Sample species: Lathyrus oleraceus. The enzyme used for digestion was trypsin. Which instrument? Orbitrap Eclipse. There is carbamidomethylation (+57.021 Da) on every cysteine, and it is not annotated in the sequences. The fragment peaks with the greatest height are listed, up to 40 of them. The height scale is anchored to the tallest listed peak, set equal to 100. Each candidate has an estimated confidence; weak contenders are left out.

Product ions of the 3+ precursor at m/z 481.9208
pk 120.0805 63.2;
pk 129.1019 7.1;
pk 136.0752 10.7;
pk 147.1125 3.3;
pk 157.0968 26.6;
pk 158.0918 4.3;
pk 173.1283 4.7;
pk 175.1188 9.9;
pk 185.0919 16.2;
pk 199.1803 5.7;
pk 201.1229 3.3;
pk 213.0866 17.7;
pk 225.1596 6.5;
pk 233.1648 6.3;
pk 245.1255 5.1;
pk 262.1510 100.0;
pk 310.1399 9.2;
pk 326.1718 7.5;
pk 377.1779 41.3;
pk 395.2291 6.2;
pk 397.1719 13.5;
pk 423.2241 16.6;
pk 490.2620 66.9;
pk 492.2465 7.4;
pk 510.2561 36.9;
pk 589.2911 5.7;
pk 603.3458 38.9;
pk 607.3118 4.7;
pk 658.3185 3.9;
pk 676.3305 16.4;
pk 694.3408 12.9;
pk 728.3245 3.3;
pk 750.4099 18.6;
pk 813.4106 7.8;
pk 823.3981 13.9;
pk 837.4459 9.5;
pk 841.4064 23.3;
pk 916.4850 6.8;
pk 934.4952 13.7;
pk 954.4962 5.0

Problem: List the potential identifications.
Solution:
1. SPPDLPSFLLDSR, probability 0.98

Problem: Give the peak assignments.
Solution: immonium F at 120.0805, a2 at 157.0968, y1-17 at 158.0918, y1 at 175.1188, b2 at 185.0919, int(PD) at 213.0866, y2-17 at 245.1255, y2 at 262.1510, int(PPD) at 310.1399, int(PDL) at 326.1718, y3 at 377.1779, b4 at 397.1719, int(PPDL) at 423.2241, y4 at 490.2620, b5-18 at 492.2465, b5 at 510.2561, y5 at 603.3458, b6 at 607.3118, b7-18 at 676.3305, b7 at 694.3408, y6 at 750.4099, a8 at 813.4106, b8-18 at 823.3981, y7 at 837.4459, b8 at 841.4064, y8-18 at 916.4850, y8 at 934.4952, b9 at 954.4962

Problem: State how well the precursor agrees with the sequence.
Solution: Against the calculated m/z of 481.9208, the error is 0.0 ppm.

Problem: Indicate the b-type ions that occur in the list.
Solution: b2, b4, b5, b6, b7, b8 and b9.